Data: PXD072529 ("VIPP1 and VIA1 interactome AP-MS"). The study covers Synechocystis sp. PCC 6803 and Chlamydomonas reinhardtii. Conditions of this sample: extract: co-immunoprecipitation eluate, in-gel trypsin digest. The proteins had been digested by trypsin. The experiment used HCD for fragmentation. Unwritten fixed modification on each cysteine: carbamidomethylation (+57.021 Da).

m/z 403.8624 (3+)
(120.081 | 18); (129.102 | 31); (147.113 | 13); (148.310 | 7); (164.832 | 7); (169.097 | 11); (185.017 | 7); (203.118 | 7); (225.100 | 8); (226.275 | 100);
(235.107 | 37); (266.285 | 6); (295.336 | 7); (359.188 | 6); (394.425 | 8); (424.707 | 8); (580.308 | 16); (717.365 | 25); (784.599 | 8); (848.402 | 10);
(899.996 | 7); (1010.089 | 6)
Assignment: VDFMHSFAQK
Probability correct: 90%
Chemical formula: C55H80N14O15S | Calculated monoisotopic mass: 1208.5648 Da | Error: +0.4 ppm | Explained intensity: 36% | Cleavages seen: 4 of 9 | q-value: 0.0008 | Taxon: Chlamydomonas reinhardtii
Explained peaks:
- immonium F, 120.081
- y1-18, 129.102
- y1, 147.113
- y6^2, 359.188
- y7^2, 424.707
- y5, 580.308
- y6, 717.365
- y7, 848.402